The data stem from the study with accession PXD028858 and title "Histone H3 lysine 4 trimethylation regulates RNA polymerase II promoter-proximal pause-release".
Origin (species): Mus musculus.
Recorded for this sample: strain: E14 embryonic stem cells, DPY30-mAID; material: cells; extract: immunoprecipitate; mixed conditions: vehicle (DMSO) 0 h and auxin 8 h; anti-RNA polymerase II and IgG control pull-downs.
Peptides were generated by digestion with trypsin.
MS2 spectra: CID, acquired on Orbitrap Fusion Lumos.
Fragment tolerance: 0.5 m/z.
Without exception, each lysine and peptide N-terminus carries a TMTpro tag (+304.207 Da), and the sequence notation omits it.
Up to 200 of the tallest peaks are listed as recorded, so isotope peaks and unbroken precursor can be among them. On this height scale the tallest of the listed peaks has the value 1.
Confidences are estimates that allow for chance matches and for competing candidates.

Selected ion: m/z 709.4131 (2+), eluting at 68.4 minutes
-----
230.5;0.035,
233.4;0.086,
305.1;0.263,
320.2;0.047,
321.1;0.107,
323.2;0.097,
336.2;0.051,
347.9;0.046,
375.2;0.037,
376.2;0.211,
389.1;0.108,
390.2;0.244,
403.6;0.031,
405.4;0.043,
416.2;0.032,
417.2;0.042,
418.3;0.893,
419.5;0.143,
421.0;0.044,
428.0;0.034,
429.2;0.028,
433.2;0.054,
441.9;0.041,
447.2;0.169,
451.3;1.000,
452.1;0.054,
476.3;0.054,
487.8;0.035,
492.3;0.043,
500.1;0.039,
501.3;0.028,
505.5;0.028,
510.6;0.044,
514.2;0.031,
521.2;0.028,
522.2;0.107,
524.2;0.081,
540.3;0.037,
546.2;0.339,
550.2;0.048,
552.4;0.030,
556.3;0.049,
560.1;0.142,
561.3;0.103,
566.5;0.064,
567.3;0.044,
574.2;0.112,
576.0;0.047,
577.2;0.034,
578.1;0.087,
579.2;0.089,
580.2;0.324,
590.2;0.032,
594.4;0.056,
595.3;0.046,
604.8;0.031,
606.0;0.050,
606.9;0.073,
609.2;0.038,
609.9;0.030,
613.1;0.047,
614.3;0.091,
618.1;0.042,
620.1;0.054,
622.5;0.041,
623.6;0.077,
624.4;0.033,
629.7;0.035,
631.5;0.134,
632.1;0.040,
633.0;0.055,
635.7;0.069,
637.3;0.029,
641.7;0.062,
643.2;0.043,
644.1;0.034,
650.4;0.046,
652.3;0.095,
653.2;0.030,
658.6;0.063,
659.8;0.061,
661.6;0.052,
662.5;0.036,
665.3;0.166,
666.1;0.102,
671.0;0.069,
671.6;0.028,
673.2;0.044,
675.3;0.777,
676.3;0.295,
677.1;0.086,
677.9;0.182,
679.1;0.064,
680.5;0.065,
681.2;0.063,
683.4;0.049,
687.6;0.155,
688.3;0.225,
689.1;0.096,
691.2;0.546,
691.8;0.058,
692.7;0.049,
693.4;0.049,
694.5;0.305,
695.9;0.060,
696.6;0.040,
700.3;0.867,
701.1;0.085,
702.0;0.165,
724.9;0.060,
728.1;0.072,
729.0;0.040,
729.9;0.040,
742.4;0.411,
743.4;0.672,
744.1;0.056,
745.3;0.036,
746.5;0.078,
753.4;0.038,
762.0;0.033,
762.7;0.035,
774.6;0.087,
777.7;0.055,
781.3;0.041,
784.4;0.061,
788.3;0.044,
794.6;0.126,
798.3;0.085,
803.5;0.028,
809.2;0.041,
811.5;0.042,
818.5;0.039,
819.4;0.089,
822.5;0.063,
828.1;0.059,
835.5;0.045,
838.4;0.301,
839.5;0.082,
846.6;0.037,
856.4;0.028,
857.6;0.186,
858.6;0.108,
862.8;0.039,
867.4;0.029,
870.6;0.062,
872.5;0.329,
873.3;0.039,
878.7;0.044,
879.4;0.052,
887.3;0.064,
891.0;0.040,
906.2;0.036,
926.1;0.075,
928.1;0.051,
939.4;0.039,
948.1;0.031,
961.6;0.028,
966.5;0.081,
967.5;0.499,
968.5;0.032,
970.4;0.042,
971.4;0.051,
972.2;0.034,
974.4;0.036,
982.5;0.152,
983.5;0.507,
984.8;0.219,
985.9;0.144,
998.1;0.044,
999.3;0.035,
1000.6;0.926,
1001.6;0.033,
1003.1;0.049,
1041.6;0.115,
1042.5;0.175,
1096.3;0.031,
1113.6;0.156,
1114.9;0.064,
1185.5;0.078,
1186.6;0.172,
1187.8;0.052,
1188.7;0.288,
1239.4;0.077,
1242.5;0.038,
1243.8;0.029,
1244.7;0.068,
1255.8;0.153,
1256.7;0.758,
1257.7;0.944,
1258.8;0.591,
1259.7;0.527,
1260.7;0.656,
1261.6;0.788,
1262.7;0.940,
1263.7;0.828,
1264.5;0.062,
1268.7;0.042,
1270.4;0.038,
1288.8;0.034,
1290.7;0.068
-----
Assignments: y1 +K 451.3; y2 +E 580.2; y3 +Y 743.4; y6 +IAD 1042.5; b1 +A 376.2; b4 +IAD 675.3; b5 +Y 838.4; b6 +E 967.5; y1-H2O 433.2; precursor-H2O++ 700.3; y1 M+1 452.1; b4 M+1 676.3; b5 M+1 839.5; b6 M+1 968.5
Best candidate: AIADYEK (more likely than not, 70%) or ADALYEK (less likely, 15%) or something else (less likely, 15%)
Different peptides fit this precursor.